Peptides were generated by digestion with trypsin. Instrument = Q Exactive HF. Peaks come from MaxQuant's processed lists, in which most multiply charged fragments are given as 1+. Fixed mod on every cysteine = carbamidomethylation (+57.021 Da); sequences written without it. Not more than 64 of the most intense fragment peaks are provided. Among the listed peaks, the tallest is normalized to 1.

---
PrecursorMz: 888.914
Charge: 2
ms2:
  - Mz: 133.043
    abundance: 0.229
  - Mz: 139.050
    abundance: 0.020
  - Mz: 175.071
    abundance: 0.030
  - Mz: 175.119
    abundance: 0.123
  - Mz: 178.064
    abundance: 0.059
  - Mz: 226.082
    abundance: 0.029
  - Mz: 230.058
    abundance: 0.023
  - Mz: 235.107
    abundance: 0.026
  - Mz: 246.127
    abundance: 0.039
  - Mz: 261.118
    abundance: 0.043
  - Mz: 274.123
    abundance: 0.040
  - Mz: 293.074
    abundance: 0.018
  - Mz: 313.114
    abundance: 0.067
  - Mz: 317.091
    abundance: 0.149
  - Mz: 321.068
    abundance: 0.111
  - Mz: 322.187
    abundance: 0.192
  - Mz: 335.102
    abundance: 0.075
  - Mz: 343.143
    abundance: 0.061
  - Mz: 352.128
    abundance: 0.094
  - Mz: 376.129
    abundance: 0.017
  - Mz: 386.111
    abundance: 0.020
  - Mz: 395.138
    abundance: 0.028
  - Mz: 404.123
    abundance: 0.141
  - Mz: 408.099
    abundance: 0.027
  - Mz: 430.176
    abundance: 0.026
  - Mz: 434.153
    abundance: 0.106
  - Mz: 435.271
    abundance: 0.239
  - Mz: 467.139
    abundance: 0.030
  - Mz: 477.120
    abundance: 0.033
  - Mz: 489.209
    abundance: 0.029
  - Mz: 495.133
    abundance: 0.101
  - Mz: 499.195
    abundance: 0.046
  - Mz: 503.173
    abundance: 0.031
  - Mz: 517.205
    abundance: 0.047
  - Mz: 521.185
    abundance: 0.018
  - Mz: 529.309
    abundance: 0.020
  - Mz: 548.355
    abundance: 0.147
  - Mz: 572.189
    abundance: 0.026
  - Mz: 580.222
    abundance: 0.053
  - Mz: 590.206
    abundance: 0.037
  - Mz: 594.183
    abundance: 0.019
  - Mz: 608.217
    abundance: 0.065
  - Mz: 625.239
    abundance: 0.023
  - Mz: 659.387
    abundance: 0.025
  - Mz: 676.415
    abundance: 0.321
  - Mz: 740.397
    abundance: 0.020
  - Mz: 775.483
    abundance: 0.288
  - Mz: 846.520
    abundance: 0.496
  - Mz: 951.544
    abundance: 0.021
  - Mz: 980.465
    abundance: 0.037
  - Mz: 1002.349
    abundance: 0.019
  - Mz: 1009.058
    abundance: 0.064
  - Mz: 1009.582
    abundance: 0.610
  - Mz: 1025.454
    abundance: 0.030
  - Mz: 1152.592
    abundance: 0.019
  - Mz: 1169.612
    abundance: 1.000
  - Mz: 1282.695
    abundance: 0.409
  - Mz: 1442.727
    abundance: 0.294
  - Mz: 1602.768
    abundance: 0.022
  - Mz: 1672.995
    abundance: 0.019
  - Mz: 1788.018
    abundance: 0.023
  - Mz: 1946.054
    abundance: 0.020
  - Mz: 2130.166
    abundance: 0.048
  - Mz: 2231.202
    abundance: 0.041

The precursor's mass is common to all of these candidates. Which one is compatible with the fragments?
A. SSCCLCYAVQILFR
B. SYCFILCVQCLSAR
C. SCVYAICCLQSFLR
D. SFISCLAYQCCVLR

Choice A (SSCCLCYAVQILFR). Matching b and y ions: 17 for A, 1 for B, 2 for C and 2 for D.

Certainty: 0.99
Peak labels: 1169.612 = y9, 1009.582 = y8, 846.520 = y7, 1282.695 = y10, 676.415 = y5, 1442.727 = y11, 775.483 = y6, 435.271 = y3, 133.043 = imm(C(cam)), 322.187 = y2, 317.091 = b3-H2O, 548.355 = y4, 175.119 = y1, 321.068 = int(CC), 434.153 = int(CCL), 495.133 = b4, 335.102 = b3, 608.217 = b5, 580.222 = a5, 274.123 = int(CL), 246.127 = int(CL-CO), 590.206 = b5-H2O, 477.120 = b4-H2O, 467.139 = a4, 175.071 = b2, 395.138 = int(CYA), 408.099 = int(SCC), 235.107 = int(YA), 659.387 = y5-NH3, 1602.768 = y12, 594.183 = int(CCLC), 1152.592 = y9-NH3, 1002.349 = b8, 293.074 = int(CC-CO), 521.185 = int(SCCL)